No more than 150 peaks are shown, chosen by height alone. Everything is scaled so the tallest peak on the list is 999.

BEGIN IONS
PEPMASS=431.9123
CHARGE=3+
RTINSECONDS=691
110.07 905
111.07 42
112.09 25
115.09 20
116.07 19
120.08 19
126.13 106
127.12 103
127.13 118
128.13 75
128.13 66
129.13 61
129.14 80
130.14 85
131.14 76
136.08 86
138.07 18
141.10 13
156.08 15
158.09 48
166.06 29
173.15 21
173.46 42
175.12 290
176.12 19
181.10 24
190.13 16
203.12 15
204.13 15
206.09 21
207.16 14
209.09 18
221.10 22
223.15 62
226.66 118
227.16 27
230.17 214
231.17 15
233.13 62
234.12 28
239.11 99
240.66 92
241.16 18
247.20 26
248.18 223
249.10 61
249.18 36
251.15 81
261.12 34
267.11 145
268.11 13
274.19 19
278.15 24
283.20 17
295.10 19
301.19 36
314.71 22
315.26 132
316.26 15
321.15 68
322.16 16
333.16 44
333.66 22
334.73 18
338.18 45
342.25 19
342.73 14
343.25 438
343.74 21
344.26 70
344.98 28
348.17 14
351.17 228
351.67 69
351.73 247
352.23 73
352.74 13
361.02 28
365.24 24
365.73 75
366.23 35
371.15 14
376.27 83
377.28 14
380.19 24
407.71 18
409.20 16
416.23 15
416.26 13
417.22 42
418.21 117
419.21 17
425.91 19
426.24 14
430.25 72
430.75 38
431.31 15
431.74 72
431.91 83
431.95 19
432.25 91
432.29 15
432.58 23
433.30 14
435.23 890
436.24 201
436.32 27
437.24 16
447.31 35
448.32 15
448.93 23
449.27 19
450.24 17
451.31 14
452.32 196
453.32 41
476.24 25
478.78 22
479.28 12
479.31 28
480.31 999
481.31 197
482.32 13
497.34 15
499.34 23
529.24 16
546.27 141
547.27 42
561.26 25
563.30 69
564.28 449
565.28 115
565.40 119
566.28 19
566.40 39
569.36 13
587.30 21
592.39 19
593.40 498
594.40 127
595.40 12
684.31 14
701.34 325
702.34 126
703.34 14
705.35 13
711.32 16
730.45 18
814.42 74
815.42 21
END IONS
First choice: (tmt)-LHLHEPYR 99%
Chemical formula: C57[13C]4H93N16[15N]O14; Monoisotopic mass: 1292.7192 Da; Mass error: -3.2 ppm; Intensity explained: 81%; Bond coverage: 7 of 7; Protein match: Trehalase (CTHT_0062430, G0SE50); Organism: Chaetomium thermophilum; Measured neutral mass: 1292.715 Da; Order not fixed by the main ion series: none
Explained peaks: [(480.31, "b2"), (110.07, "immonium H"), (435.23, "y3"), (593.40, "b3"), (564.28, "y4"), (343.25, "b1"), (701.34, "y5"), (175.12, "y1"), (351.17, "y5^2"), (230.17, "tag ion"), (436.24, "y3 iso1"), (481.31, "b2 iso1"), (452.32, "a2"), (267.11, "int. HE"), (546.27, "y4-18"), (315.26, "a1"), (594.40, "b3 iso1"), (702.34, "y5 iso1"), (565.40, "a3"), (127.13, "reporter ion"), (418.21, "y3-17"), (565.28, "y4 iso1"), (126.13, "reporter ion"), (127.12, "reporter ion"), (239.11, "int. HE-28"), (240.66, "b2^2"), (432.25, "precursor^3 iso1"), (136.08, "immonium Y"), (130.14, "reporter ion"), (431.91, "precursor^3"), (251.15, "int. HL"), (129.14, "reporter ion"), (131.14, "reporter ion"), (365.73, "b4^2"), (128.13, "reporter ion"), (814.42, "y6"), (430.25, "b5^2"), (344.26, "b1 iso1"), (351.67, "y5^2 iso1"), (321.15, "y2-17"), (128.13, "reporter ion"), (223.15, "int. HL-28"), (233.13, "int. PY-28"), (249.10, "int. HE-18"), (129.13, "reporter ion"), (158.09, "y1-17"), (338.18, "y2"), (111.07, "immonium H iso1"), (547.27, "y4-18 iso1"), (417.22, "y3-18"), (453.32, "a2 iso1"), (566.40, "a3 iso1"), (430.75, "b5^2 iso1"), (366.23, "b4^2 iso1"), (261.12, "int. PY"), (476.24, "y7^2"), (112.09, "immonium R-17"), (380.19, "int. LHE"), (432.58, "precursor^3 iso2"), (478.78, "b6^2"), (815.42, "y6 iso1"), (566.28, "y4 iso2"), (425.91, "precursor-18^3"), (176.12, "y1 iso1"), (730.45, "b4"), (241.16, "b2^2 iso1"), (407.71, "y6^2"), (419.21, "y3-17 iso1"), (437.24, "y3 iso2"), (322.16, "y2-17 iso1"), (231.17, "tag ion iso1"), (316.26, "a1 iso1"), (426.24, "precursor-18^3 iso1"), (684.31, "y5-17"), (703.34, "y5 iso2"), (268.11, "int. HE iso1"), (482.32, "b2 iso2"), (595.40, "b3 iso2"), (479.28, "b6^2 iso1")]

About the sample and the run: Material from Thermochaetoides thermophila was analysed. Sample conditions: strain: CGMCC 3.17990; material: mycelium; medium: CCM medium; time: 3 days growth; temperature: 30, 50 and 55 °C mixed in one TMT set; fraction: 10. Proteolysis was carried out with trypsin. Instrument and fragmentation method: Q Exactive Plus, HCD.